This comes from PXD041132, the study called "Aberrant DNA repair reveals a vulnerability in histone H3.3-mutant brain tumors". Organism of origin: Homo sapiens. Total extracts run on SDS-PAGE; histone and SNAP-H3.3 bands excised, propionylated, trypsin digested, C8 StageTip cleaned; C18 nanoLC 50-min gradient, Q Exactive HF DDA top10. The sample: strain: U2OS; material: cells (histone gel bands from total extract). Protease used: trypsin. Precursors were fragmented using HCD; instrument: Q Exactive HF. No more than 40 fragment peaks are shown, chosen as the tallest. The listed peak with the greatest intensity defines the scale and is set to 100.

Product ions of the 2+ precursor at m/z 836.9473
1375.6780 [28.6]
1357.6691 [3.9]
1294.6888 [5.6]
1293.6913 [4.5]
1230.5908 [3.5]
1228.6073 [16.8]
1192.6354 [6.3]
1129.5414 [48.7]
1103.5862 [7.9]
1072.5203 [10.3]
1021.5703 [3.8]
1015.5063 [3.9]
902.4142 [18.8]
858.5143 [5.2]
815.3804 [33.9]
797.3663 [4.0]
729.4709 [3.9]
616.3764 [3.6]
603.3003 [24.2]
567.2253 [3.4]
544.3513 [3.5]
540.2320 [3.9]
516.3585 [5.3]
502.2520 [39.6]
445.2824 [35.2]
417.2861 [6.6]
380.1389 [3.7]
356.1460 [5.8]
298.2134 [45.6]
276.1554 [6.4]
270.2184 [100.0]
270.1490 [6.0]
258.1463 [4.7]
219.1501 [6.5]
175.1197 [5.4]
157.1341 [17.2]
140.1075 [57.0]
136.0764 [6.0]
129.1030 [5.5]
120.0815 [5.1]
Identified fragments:
ion	m/z
a2	270.2184
y11	1129.5414
b2	298.2134
y4	502.2520
b3	445.2824
y7	815.3804
y13	1375.6780
y5	603.3003
y8	902.4142
a1	157.1341
y12	1228.6073
y10	1072.5203
a3	417.2861
y2	276.1554
internal-PEE	356.1460
y1-H2O	129.1030
a4	516.3585
b8	858.5143
F immonium	120.0815
y2-H2O	258.1463
y7-H2O	797.3663
internal-PDTPE	540.2320
y13-H2O	1357.6691
y9	1015.5063
b4	544.3513
Best hit: K[Propionyl]IFVGGLSPDTPEEK
Assignment confidence: 90%
Mods: propionylation on K1
Calculated mass: 1671.8720 Da
Error: +4.8 ppm
Matched intensity: 79%
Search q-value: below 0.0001
Observed mass: 1671.880 Da
Order not shown by the fragments: K1-I2, P9-D10, P12-E13, E14-K15